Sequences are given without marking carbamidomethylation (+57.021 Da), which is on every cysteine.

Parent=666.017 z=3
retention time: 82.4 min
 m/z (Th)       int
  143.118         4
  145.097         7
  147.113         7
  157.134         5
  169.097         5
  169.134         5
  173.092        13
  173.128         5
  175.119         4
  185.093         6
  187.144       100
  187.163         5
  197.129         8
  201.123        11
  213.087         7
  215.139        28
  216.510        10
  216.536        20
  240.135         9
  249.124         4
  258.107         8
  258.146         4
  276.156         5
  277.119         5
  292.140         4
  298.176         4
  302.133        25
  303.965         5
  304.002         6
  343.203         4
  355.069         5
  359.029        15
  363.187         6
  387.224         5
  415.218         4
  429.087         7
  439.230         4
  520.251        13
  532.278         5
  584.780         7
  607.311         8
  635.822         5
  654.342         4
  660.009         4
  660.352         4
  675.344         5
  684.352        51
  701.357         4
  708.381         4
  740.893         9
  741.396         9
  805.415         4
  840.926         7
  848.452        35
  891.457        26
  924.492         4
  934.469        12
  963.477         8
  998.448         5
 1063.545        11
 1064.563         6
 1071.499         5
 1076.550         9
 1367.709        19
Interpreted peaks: 147.113 y1+ +K, 276.156 y2+ +E, 363.187 y3+ +S, 848.452 y8+, 963.477 y9+ +D, 607.311 y11++ +HL, 635.822 y12++ +G, 684.352 y13++ +P, 740.893 y14++ +I, 805.415 y15++ +E, 840.926 y16++ +A, 891.457 y17++ +T, 215.139 b2+ +TI, 387.224 b4+ +TA, 258.146 y2-H2O+, 173.092 y3-H2O++, 675.344 y13-H2O++, 197.129 b2-H2O+, 298.176 b3-H2O+, 187.144 a2+, 660.009 prec-H2O+++, 185.093 internal DP-CO, 213.087 internal DP, 292.140 internal PGH, 302.133 internal TAE, 415.218 internal ITAE, 520.251 internal PGHLD, 741.396 y14++ iso1
Sequence: TITAEIPGHLDPGFLASEK
Certainty: firm, 99%
Lower-ranked matches: none
Chemical formula: C90H142N22O29 | Bond coverage: 12 of 18 | From protein: LOC615069 protein (LOC615069, A5PJU4) | Species: Bos taurus

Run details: The sample under study is from Bos taurus. Sample details: material: testes parenchyma. Proteolytic enzyme: trypsin. Which instrument and fragmentation? Q Exactive and HCD.